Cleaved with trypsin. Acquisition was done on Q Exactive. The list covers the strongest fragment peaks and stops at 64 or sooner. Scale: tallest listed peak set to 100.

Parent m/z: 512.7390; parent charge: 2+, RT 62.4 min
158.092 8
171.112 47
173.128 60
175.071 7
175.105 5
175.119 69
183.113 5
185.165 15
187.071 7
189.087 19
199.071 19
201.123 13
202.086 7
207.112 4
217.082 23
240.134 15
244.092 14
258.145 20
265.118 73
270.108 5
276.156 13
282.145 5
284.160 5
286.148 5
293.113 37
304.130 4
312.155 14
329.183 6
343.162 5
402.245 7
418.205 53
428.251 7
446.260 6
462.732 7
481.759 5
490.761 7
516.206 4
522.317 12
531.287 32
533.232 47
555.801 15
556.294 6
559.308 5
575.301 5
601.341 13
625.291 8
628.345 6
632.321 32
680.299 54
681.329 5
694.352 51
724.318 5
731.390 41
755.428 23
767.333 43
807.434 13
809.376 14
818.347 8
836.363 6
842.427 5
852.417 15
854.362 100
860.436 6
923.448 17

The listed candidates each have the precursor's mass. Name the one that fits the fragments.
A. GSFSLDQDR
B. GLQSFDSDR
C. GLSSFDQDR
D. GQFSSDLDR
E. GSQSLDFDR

Selected: C, GLSSFDQDR.

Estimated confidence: almost certain
Peak assignments:
  158.092 y1-NH3
  171.112 b2
  175.119 y1
  240.134 b3-H2O
  258.145 b3
  418.205 y3
  516.206 y4-NH3
  533.232 y4
  680.299 y5
  767.333 y6
  854.362 y7
Likely interfering peptide: YEVGEGIEK, charge 2, m/z 512.25; its peaks: y2 276.156, b2 293.113, y4 446.260, y5 575.301, y6 632.321, y7 731.390, y8 860.436